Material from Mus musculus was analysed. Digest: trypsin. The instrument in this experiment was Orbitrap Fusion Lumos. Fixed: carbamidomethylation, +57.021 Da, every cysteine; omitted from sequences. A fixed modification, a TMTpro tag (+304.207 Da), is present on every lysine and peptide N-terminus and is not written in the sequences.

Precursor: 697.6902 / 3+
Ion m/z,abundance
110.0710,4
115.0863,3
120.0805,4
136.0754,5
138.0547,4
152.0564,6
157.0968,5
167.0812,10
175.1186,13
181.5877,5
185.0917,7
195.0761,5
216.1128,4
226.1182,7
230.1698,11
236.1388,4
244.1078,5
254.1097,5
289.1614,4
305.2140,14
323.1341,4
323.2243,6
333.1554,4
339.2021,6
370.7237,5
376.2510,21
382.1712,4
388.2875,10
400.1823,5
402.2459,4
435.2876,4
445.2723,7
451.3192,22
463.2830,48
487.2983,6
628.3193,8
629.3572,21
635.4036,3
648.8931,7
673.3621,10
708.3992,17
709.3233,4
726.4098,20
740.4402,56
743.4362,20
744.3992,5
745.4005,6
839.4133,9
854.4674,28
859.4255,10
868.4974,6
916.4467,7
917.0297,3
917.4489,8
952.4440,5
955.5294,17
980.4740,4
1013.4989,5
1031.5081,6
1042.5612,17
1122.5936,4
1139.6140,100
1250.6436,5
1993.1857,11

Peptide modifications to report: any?
Yes, the peptide is modified: phosphorylation on S4.

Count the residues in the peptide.
16 residues.

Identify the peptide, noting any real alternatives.
ASPS(ph)PQPSSQPLQINR
Match confidence: 0.95

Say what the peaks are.
int SP-CO = 157.0968 | int SP-H2O = 167.0812 | y1 = 175.1186 | int SP = 185.0917 | int PQ = 226.1182 | y2 = 289.1614 | whole tag = 305.2140 | int QPL = 339.2021 | y6^2+ = 370.7237 | b1 = 376.2510 | int QPSS = 400.1823 | y3 = 402.2459 | a2 = 435.2876 | b2-H2O = 445.2723 | b2 = 463.2830 | b4-H3PO4 = 629.3572 | b4-H2O = 709.3233 | b5-H3PO4 = 726.4098 | y6 = 740.4402 | b6-H3PO4 = 854.4674 | y7 = 868.4974 | b6 = 952.4440 | y8 = 955.5294 | y9 = 1042.5612 | y10-NH3 = 1122.5936 | y10 = 1139.6140 | y11-NH3 = 1250.6436

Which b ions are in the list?
b1, b2 and b6.